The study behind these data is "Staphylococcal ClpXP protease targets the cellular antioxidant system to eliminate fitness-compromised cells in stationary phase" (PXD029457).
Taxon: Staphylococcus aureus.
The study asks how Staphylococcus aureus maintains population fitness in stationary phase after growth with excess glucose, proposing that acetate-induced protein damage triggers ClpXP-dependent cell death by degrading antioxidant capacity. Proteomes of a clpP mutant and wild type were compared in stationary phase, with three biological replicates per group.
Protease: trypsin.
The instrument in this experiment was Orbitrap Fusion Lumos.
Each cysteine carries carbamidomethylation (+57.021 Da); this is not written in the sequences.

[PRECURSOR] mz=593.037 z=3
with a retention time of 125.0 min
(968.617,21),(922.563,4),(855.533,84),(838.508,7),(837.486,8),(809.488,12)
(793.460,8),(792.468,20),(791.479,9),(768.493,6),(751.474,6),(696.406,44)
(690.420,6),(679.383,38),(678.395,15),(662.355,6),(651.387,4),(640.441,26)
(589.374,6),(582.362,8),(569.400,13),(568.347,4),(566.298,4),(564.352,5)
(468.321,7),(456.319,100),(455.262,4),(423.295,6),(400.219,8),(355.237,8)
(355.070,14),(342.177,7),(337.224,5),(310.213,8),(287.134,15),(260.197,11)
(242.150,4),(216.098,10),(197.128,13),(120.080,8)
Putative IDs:
1. QLLINNLISQAIPVIK - almost certain
Molecular formula: C82H145N21O22 | Explained intensity: 89% | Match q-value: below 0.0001 | Measured neutral mass: 1776.089 Da | Order not fixed by the main ion series: Q1-L2, P13-V14, I15-K16
Fragment annotation: 260.197 y2; 456.319 y4; 569.400 y5; 640.441 y6; 768.493 y7; 855.533 y8; 968.617 y9; 242.150 b2; 355.237 b3; 468.321 b4; 582.362 b5; 696.406 b6; 809.488 b7; 922.563 b8; 751.474 y7-NH3; 838.508 y8-NH3; 589.374 y11-H2O++; 337.224 b3-H2O; 564.352 b5-H2O; 678.395 b6-H2O; 679.383 b6-NH3; 791.479 b7-H2O; 792.468 b7-NH3; 197.128 internal PV; 216.098 internal SQ; 287.134 internal SQA; 310.213 internal IPV; 342.177 internal INN; 400.219 internal ISQA; 423.295 internal IPVI; 455.262 internal LINN